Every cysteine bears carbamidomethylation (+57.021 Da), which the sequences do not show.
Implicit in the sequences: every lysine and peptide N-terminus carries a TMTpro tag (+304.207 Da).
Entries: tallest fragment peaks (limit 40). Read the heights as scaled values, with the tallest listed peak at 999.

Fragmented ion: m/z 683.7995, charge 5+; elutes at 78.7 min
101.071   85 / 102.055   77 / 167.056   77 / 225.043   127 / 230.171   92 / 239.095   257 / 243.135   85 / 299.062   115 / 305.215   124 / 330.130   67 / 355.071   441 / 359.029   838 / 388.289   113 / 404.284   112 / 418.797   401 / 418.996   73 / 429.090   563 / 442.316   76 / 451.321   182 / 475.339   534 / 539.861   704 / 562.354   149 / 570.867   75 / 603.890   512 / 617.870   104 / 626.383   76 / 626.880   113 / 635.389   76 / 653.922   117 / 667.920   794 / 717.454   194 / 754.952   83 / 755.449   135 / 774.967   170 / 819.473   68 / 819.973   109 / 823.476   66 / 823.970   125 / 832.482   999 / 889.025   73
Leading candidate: no reliable match
Measured neutral mass: 3413.961 Da

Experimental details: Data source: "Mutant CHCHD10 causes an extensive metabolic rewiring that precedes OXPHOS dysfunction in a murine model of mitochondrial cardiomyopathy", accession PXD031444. Sample organism: Mus musculus. Experimental condition: material: heart. Digest: trypsin. Mass spectrometer Orbitrap Fusion Lumos, fragmentation HCD.